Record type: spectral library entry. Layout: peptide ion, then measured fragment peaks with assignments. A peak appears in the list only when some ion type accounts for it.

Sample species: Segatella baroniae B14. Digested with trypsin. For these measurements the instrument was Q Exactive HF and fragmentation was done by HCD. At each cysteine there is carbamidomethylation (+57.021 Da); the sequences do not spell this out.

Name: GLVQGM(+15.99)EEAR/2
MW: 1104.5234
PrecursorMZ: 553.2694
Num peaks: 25
84.0451 14 immonium E-H2O
86.0970 76 immonium L/I
101.0713 16 immonium Q
102.0557 6 immonium E
104.0533 5 immonium M
143.1180 76 a2
171.1128 69 b2
175.1188 20 y1
228.1342 33 int VQ
246.1559 27 y2
270.1817 19 b3
375.1974 15 y3
409.6763 36 y7-H2O^2+
468.2157 11 y8^2+
504.2417 21 y4
587.2814 6 y5-CH4SO
644.3004 80 y6-CH4SO
651.2732 9 y5
708.2980 100 y6
772.3592 61 y7-CH4SO
818.3506 7 y7-H2O
819.3326 23 y7-NH3
836.3578 60 y7
871.4266 23 y8-CH4SO
935.4243 17 y8
Conf.: 0.99

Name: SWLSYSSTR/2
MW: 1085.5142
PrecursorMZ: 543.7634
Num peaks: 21
86.0969 44 immonium L/I
136.0756 16 immonium Y
158.0947 3 y1-NH3
159.0914 9 immonium W
173.1283 3 int LS-CO
175.1188 24 y1
201.1232 5 int LS
246.1233 100 a2
256.1074 3 b2-H2O
259.1397 4 y2-NH3
274.1176 98 b2
276.1661 2 y2
346.1724 4 y3-NH3
363.1978 4 y3
433.2037 3 y4-NH3
450.2301 14 y4
613.2933 18 y5
682.3077 3 y6-H2O
700.3238 67 y6
795.3982 6 y7-H2O
813.4090 65 y7
Conf.: 0.99

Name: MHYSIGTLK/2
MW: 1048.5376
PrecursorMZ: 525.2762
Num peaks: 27
74.0607 23 immonium T
84.0814 23 immonium K-NH3
86.0970 56 immonium L/I
104.0533 17 immonium M
110.0717 36 immonium H
129.1024 27 y1-H2O
130.0865 21 y1-NH3
136.0758 13 immonium Y
147.1128 31 y1
201.1232 8 y4-NH3^2+
241.1115 24 a2
260.1968 12 y2
269.1067 100 b2
273.1344 7 int HY-CO
301.1294 9 int HY
361.2447 5 y3
418.2662 13 y4
432.1699 16 b3
450.7523 5 y8-H2O^2+
459.7558 46 y8^2+
519.2033 3 b4
531.3509 10 y5
618.3834 22 y6
763.4384 8 y7-H2O
772.3487 5 b7-H2O
781.4460 49 y7
918.5059 6 y8
Conf.: 0.99

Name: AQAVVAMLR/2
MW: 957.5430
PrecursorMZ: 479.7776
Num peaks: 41
72.0813 10 immonium V
84.0447 2 immonium Q-NH3
86.0968 3 immonium L/I
101.0713 2 immonium Q
104.0530 1 immonium M
143.1178 5 int AV-CO
158.0921 2 y1-NH3
171.1124 6 int AV
171.1483 2 int VV-CO
172.1077 7 a2
175.1187 18 y1
182.0921 2 b2-H2O
183.0761 49 b2-NH3
199.1438 1 int VV
200.1026 100 b2
203.0840 2 int AM
217.1361 1 int ML-CO
245.1300 1 int ML
253.1294 1 b3-H2O
254.1126 7 b3-NH3
270.1805 5 int AVV
271.1400 51 b3
271.1756 8 y2-NH3
288.2023 4 y2
299.1705 3 int QAV
302.1525 3 int VAM
341.2177 6 int AVVA
342.2140 6 a4
370.2078 6 b4
402.2170 5 y3-NH3
415.2356 1 int VAML
419.2430 9 y3
452.2492 1 b5-NH3
473.2536 3 y4-NH3
490.2797 36 y4
572.3246 2 y5-NH3
589.3479 64 y5
688.4161 43 y6
742.4271 1 y7-NH3
759.4531 98 y7
870.4865 8 y8-NH3
Conf.: 0.99